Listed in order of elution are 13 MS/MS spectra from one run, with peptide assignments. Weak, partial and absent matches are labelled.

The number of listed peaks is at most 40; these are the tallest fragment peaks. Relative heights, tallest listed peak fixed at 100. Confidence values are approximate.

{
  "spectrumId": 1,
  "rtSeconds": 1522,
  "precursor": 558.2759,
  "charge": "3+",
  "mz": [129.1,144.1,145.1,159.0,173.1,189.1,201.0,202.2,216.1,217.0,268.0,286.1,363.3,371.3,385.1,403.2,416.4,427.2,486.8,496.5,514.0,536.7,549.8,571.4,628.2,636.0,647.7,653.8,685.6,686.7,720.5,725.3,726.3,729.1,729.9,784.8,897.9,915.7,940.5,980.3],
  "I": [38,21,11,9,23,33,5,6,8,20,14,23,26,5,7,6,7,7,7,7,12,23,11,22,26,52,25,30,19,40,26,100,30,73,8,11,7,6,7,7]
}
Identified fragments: y3^2+ = 173.1, a2 = 189.1, b4^2+ = 202.2, b2 = 217.0, b3-18 = 286.1, y7^2+ = 363.3, b4-18 = 385.1, b4 = 403.2, y4 = 416.4, y8^2+ = 427.2, y11^2+ = 571.4, y6 = 628.2, y12^2+ = 636.0, y13^2+ = 685.6, y7 = 725.3, y7 iso1 = 726.3, y14^2+ = 729.1, y9 = 940.5
Top hit: DTSVENSSKPPDAVAR
Est. probability: 0.99
PTMs: none
Explained intensity: 60%

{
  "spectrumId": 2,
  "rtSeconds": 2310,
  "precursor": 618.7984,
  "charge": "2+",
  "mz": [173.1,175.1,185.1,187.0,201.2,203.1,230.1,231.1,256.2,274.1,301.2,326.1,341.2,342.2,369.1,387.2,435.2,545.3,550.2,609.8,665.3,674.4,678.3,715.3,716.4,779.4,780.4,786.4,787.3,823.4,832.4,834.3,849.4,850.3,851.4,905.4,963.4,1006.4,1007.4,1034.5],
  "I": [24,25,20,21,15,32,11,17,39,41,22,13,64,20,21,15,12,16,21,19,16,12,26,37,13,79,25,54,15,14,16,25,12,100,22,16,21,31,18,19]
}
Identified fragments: y1 = 175.1, b2 = 187.0, b3-18 = 256.2, b3 = 274.1, b4-18 = 369.1, b4 = 387.2, y3 = 435.2, y4 = 550.2, precursor-18^2+ = 609.8, y5 = 678.3, y6 = 779.4, y6 iso1 = 780.4, y7-18 = 832.4, y7 = 850.3, y7 iso1 = 851.4, y8 = 963.4, a10 = 1034.5
Top hit: ADSLATQDLM(+15.99)R
Est. probability: 0.99
PTMs: oxidation on M10
Explained intensity: 50%

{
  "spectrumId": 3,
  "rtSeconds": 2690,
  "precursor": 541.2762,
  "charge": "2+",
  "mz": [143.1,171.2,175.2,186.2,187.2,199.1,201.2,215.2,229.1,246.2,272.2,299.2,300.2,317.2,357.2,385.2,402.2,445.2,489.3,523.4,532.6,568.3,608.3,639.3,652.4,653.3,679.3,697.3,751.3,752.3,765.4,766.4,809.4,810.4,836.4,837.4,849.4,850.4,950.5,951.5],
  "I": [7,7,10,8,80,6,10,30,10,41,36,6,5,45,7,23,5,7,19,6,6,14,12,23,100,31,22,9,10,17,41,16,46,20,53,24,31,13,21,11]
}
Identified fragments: y1 = 175.2, b2-17 = 229.1, b2 = 246.2, b3-18 = 299.2, b3 = 317.2, a4 = 402.2, y4 = 489.3, y5 = 652.4, y5 iso1 = 653.3, y6 = 765.4, y6 iso1 = 766.4, y7 = 836.4, y7 iso1 = 837.4, y8 = 950.5, y8 iso1 = 951.5
Top hit: MNAIYTNVR
Est. probability: 0.99
PTMs: none
Explained intensity: 49%

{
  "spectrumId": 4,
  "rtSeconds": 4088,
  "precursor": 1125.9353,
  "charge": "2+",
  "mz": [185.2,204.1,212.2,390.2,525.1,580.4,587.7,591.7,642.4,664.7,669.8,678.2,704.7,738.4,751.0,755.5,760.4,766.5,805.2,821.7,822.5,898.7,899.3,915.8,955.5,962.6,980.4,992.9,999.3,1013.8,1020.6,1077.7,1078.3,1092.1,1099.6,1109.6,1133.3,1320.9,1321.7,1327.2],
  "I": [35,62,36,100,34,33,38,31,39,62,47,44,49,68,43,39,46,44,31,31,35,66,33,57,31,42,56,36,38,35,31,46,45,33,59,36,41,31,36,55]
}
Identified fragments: b3 = 390.2, b6 = 704.7, y6 = 738.4, y7 = 898.7
Top hit: M(+15.99)IEISNEC(+57.02)M(+15.99)NVC(+57.02)EMGMDR
Est. probability: 0.60

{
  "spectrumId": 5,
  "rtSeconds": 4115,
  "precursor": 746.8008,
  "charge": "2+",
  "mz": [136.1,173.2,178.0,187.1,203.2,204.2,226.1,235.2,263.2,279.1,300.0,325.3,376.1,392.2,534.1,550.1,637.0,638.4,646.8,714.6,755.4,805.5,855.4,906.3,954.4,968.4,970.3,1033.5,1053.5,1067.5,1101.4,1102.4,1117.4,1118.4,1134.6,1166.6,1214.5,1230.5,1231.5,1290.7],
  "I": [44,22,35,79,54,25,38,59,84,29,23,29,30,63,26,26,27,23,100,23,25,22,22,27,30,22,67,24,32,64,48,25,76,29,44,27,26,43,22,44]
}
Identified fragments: y2-17 = 187.1, a2 = 235.2, b2 = 263.2, b3 = 376.1, y9-18^2+ = 550.1, b5 = 638.4, y7 = 855.4, y8 = 970.3, y9 = 1117.4, y9 iso1 = 1118.4, y10 = 1230.5, y10 iso1 = 1231.5
Top hit: MMLFDC(+57.02)ENM(+15.99)TGK
Est. probability: 0.85
PTMs: carbamidomethylation on C6 and oxidation on M9
Explained intensity: 36%

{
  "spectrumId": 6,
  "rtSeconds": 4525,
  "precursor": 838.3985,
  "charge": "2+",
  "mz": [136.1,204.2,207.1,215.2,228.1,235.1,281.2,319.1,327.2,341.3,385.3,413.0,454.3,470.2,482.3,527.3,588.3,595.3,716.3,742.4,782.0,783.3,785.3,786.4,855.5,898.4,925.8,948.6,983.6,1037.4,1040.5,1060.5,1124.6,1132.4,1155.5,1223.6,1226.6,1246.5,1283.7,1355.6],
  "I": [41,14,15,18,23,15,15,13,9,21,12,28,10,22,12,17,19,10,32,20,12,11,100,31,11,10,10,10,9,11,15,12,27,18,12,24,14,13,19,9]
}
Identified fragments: y2 = 204.2, a2 = 207.1, b2 = 235.1, y3 = 319.1, y4 = 482.3, y5 = 595.3, y6 = 742.4, y7 = 855.5, y8 = 983.6, y9 = 1040.5, y10 = 1155.5, y11 = 1226.6, y12 = 1283.7
Top hit: YASAGADGQIFLYDGK
Est. probability: 0.99
PTMs: none
Explained intensity: 24%

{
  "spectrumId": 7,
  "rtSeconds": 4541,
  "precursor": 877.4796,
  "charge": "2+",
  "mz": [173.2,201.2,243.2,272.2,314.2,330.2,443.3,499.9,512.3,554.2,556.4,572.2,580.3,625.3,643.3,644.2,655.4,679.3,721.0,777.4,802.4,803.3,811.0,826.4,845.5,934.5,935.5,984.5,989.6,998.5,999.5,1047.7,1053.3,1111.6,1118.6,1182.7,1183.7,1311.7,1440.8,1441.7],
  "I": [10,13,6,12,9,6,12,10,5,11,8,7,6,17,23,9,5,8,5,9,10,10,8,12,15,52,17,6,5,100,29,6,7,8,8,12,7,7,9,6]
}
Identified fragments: a2 = 173.2, b2 = 201.2, y2 = 272.2, b3 = 314.2, b4 = 443.3, y9^2+ = 499.9, b5-18 = 554.2, y10^2+ = 556.4, b5 = 572.2, b6-18 = 625.3, b6 = 643.3, b6 iso1 = 644.2, y6 = 655.4, y13^2+ = 721.0, y14^2+ = 777.4, y9 = 998.5, y9 iso1 = 999.5, y10 = 1111.6, y11 = 1182.7, y11 iso1 = 1183.7, y12 = 1311.7, y13 = 1440.8, y13 iso1 = 1441.7
Top hit: SIIEEAIPM(+15.99)VTGPKPR
Est. probability: 0.99
PTMs: oxidation on M9
Explained intensity: 64%

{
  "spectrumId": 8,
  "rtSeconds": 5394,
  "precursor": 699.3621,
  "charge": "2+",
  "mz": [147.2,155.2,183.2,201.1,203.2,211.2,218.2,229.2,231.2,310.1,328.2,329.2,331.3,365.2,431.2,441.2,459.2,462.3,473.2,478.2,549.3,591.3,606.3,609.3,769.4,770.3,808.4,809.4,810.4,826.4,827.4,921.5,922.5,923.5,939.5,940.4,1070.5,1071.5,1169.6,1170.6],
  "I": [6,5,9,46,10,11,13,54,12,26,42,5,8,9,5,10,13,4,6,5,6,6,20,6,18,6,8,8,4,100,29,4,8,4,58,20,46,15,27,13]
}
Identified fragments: y1 = 147.2, a2 = 201.1, b2-18 = 211.2, y2 = 218.2, b2 = 229.2, b3-18 = 310.1, b3 = 328.2, y3 = 331.3, a4 = 431.2, b4-18 = 441.2, b4 = 459.2, y4 = 462.3, y5 = 549.3, y6 = 606.3, y7 = 769.4, y7 iso1 = 770.3, y8-18 = 808.4, y8-17 = 809.4, y8-17 iso1 = 810.4, y8 = 826.4, y8 iso1 = 827.4, y9-18 = 921.5, y9-17 = 922.5, y9-17 iso1 = 923.5, y9 = 939.5, y9 iso1 = 940.4, y10 = 1070.5, y10 iso1 = 1071.5, y11 = 1169.6, y11 iso1 = 1170.6
Top hit: EVVMLGYGSMIAK
Est. probability: 0.99
PTMs: none
Explained intensity: 90%

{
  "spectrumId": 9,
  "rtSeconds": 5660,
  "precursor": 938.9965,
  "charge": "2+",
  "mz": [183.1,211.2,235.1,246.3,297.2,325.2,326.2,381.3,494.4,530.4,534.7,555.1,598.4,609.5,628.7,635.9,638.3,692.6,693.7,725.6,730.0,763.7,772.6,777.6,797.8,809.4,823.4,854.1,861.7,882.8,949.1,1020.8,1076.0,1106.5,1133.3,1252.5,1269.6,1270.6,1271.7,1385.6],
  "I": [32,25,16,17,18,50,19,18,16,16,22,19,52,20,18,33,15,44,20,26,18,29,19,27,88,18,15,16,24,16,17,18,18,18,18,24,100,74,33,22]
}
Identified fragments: y2 = 246.3, y3-18 = 325.2, b4 = 381.3, b5 = 494.4, y5 = 555.1, y13^2+ = 692.6, y7 = 725.6, y15^2+ = 797.8, y8-17 = 809.4, y16^2+ = 854.1, y12-17 = 1252.5, y12 = 1269.6, y12 iso1 = 1270.6
Top hit: VAIPLNPGEC(+57.02)TGLPDPVK
Est. probability: 0.90
PTMs: carbamidomethylation on C10
Explained intensity: 46%

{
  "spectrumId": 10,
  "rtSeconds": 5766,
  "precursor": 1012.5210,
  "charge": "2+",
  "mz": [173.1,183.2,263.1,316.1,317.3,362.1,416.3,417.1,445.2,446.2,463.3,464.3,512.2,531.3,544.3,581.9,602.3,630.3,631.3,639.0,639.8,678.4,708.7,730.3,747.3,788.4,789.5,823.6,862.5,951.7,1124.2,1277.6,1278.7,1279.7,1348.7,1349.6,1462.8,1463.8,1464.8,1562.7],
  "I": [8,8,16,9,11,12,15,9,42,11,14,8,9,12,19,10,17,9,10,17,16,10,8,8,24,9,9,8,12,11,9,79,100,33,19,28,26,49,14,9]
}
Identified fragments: b2 = 263.1, y3 = 317.3, b3 = 362.1, y4 = 416.3, b4-18 = 445.2, b4-18 iso1 = 446.2, b4 = 463.3, y5 = 531.3, b5-18 = 544.3, y11-18^2+ = 581.9, y6 = 602.3, y12-18^2+ = 630.3, b7-17 = 730.3, b7 = 747.3, y8 = 788.4, y9 = 951.7, y12 = 1277.6, y13 = 1348.7, y14 = 1462.8
Top hit: FDVTVNAPQTYSVADVGLK
Est. probability: 0.99
PTMs: none
Explained intensity: 49%

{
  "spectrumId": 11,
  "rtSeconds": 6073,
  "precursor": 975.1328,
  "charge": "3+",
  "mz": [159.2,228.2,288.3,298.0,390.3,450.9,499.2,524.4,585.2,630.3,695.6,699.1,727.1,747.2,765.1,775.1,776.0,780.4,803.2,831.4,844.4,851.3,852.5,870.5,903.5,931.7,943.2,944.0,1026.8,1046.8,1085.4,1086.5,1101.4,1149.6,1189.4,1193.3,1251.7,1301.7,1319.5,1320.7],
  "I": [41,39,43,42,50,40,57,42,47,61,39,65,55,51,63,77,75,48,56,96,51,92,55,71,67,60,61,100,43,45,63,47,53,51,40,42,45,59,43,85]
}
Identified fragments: b15^2+ = 775.1, y7 = 780.4, y15^2+ = 803.2, b16^2+ = 831.4, y8 = 851.3, y11 = 1149.6, b13 = 1319.5, y25^2+ = 1320.7
Top hit: ILGKGDDDSSEAMNDILAQVATNTETSK
Est. probability: 0.90
PTMs: none
Explained intensity: 24%

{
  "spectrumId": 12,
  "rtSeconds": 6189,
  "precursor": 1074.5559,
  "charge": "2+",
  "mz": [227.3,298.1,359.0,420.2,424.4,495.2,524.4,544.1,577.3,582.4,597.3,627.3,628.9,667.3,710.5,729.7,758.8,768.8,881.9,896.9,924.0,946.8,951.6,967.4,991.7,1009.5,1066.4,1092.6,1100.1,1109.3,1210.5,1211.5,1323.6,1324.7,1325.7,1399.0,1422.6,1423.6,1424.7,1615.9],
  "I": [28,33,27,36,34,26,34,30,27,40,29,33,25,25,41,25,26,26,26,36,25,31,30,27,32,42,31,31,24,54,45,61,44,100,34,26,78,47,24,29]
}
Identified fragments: b2 = 227.3, b3 = 298.1, y3 = 420.2, b6-18 = 495.2, b7 = 627.3, precursor-17^2+ = 1066.4, y10 = 1109.3, y11 = 1210.5, y12 = 1323.6, y13 = 1422.6, y13 iso1 = 1423.6
Top hit: ILASGANVVLTTGGIDDMC(+57.02)LK
Est. probability: 0.90
PTMs: carbamidomethylation on C19
Explained intensity: 32%

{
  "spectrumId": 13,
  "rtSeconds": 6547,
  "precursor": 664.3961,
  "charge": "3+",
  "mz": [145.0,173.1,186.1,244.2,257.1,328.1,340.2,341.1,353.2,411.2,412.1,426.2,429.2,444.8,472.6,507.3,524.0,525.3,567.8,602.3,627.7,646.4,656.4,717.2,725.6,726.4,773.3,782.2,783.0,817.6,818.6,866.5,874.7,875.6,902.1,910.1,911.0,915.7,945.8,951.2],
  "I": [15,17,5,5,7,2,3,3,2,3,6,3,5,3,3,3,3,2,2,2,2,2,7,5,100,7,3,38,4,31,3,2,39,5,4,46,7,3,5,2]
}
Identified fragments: a2 = 145.0, b2 = 173.1, b3 = 244.2, b4-18 = 340.2, b5-18 = 411.2, b5-17 = 412.1, b5 = 429.2, b6-17 = 525.3, y11^2+ = 627.7, y6 = 656.4, y13^2+ = 725.6, y14^2+ = 782.2, y15^2+ = 817.6, y16^2+ = 874.7, y17^2+ = 910.1, y18^2+ = 945.8
Top hit: TAANALPVRVQVDAILALR
Est. probability: 0.99
PTMs: none
Explained intensity: 80%

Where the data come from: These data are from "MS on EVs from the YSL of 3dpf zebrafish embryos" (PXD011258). The sample was prepared from Danio rerio. Sample conditions: material: extracellular vesicles. Proteolysis was carried out with trypsin. Fragmentation: HCD; instrument: LTQ Orbitrap. Fragment tolerance: 0.5 m/z.